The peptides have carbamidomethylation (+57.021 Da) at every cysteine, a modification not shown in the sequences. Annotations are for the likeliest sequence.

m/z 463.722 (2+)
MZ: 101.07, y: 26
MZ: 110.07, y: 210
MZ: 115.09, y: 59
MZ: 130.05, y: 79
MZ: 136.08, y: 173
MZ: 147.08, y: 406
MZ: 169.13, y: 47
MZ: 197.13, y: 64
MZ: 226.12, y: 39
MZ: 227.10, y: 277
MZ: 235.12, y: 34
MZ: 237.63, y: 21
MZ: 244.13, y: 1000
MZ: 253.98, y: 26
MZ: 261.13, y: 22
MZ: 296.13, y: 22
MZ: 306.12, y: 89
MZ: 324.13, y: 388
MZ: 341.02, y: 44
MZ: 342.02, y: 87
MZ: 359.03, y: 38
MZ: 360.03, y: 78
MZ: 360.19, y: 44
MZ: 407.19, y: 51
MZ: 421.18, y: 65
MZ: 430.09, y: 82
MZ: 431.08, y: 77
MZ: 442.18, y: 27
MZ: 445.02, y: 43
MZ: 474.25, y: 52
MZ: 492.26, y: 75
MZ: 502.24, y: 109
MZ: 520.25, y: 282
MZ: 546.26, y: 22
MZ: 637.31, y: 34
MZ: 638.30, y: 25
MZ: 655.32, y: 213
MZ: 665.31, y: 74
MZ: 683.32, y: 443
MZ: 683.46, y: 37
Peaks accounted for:
| m/z | ion |
|---|---|
| 101.07 | immonium Q |
| 110.07 | immonium H |
| 130.05 | y1-NH3 |
| 136.08 | immonium Y |
| 147.08 | y1 |
| 169.13 | internal-PV-CO |
| 197.13 | internal-PV |
| 226.12 | y2-H2O |
| 227.10 | y2-NH3 |
| 235.12 | internal-HP |
| 244.13 | y2 |
| 296.13 | a3 |
| 306.12 | b3-H2O |
| 324.13 | b3 |
| 360.19 | internal-PVY |
| 407.19 | y3 |
| 421.18 | b4 |
| 502.24 | b5-H2O |
| 520.25 | b5 |
| 655.32 | a6 |
| 665.31 | b6-H2O |
| 683.32 | b6 |
Shortlist: {"EGHPVYPQ": "99%"}
Elemental formula: C42H59N11O13; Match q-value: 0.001; Neutral mass: 925.429 Da; Stretches of unproven order: E1-H3

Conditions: This sample is of Homo sapiens origin. The sample: strain: HEK293; material: cells; genotype: BAG3-FLAG + empty Myc vector; extract: anti-FLAG immunoprecipitate, BAG3 gel band, trypsin digest. enzyme=trypsin. Spectra were recorded on Q Exactive using HCD fragmentation.